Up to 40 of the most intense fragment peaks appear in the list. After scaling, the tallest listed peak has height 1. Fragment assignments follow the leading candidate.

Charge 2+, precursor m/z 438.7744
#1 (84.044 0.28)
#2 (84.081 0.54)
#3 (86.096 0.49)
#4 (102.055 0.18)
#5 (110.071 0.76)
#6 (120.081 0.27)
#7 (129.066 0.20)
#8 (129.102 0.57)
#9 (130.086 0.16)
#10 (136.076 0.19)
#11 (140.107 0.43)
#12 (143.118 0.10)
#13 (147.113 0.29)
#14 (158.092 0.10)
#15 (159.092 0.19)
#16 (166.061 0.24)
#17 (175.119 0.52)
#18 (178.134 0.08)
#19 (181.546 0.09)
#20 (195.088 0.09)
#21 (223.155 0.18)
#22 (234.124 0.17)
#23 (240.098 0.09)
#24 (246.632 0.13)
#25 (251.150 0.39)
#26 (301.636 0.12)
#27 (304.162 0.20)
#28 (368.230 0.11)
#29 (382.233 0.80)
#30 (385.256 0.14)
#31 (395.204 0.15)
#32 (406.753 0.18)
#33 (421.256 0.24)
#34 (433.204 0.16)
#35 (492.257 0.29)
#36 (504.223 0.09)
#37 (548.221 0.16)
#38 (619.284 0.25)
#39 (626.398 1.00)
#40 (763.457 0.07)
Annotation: [(175.119, "y1"), (385.256, "y3"), (626.398, "y5"), (763.457, "y6"), (382.233, "y6^2+"), (251.150, "b2"), (158.092, "y1-NH3"), (368.230, "y3-NH3"), (223.155, "a2"), (195.088, "int HG"), (86.096, "imm. L/I"), (110.071, "imm. H")]
Plausible peptides:
1) LHGK(+56.03)PIR (confidence 90%)
PTMs: propionylation on K4
Monoisotopic mass: 875.5341 Da
Precursor mass error: +0.1 ppm
Intensity explained: 44%
Cleavages seen: 4 of 6
Source protein: Polypyrimidine tract-binding protein 1 (PTBP1, P26599)
Observed mass: 875.534 Da

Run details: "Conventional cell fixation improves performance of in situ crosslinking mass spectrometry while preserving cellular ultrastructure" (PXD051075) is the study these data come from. Species listed for the study: Escherichia coli and Homo sapiens. Sample conditions: strain: A549; material: cells; treatment: no fixation; dose: 1 mM labeling reagent; time: 30 min labeling; medium: Ham's F-12K with 10% FBS. Proteins were cut into peptides with trypsin. Mass spectrometer Orbitrap Eclipse, fragmentation HCD.